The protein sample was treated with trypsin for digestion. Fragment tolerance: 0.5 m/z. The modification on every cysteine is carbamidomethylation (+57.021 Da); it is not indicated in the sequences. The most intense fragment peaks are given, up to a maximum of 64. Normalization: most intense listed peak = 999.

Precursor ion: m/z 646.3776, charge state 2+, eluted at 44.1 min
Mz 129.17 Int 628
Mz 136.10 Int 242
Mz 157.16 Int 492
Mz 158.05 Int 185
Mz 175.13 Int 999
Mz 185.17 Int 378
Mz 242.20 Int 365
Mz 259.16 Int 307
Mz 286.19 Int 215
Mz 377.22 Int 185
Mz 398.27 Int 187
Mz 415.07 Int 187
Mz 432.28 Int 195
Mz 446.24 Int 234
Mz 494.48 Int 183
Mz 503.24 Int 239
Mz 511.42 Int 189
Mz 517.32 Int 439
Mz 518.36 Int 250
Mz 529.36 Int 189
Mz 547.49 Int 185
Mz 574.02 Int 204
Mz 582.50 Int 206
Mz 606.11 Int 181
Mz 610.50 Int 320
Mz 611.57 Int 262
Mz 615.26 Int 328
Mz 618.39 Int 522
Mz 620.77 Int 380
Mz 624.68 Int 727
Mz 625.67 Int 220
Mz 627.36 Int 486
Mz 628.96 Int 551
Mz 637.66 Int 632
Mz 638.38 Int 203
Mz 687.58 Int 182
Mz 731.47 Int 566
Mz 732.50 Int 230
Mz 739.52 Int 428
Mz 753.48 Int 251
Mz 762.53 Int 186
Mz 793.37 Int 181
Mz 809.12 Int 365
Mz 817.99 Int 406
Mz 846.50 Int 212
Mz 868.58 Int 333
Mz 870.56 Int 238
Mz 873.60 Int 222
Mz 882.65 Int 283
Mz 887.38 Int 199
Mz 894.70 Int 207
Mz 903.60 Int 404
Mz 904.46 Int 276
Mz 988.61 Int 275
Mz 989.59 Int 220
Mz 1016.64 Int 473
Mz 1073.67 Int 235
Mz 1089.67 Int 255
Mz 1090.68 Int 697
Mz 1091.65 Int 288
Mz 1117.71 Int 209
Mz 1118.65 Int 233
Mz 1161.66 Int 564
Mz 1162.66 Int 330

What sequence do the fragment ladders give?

For precursor m/z 646.3776 and charge 2+: neutral mass 1290.741 Da.

y series, reading in from the C-terminus, initial value water plus a proton (19.018):
y1 175.13: +156.11 = R
y? 446.24: +271.11 = perhaps D + R (order unknown)
y? 517.32: +71.08 = A
y? 618.39: +101.07 = T
y? 731.47: +113.08 = L/I
From the last y ion up to MH+: 560.28 = an unassigned stretch

b series | from N-terminus | start H+ (1.007):
b2 185.17: +184.16 = perhaps A + L/I, or P + S (order unknown)
b3 242.20: +57.03 = G
b? 846.50: +604.30 = an unassigned stretch
b? 903.60: +57.10 = G
b? 1016.64: +113.04 = L/I
b? 1117.71: +101.07 = T
From the end of the b ladder to the whole peptide (MH+, less water): 156.03 = R

Joining the ladders at b 242.20 and y 731.47: 319.09 = perhaps R + Y (order unknown)

Combined: (184.16 Da)G(319.09 Da)LTAGLTR. These steps give only the mass of each gap. Mass does not tell L from I, so L stands for either.

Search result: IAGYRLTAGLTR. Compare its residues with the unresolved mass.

IA weighs 184.121, for the gap of 184.16.
YR weighs 319.164, for the gap of 319.09.
The whole peptide comes to 1290.741 Da, against 1290.741 measured.

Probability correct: 99%
Labelled peaks: 136.10 (immonium Y) | 157.16 (a2 or y1-18) | 175.13 (y1) | 185.17 (b2) | 242.20 (b3) | 377.22 (a4) | 446.24 (y4) | 517.32 (y5) | 618.39 (y6) | 637.66 (parent-18(2+)) | 731.47 (y7) | 732.50 (y7 M+1) | 846.50 (b8) | 870.56 (y8-17) | 903.60 (b9) | 904.46 (b9 M+1) | 988.61 (a10) | 1016.64 (b10) | 1089.67 (y10-18 or a11) | 1117.71 (b11)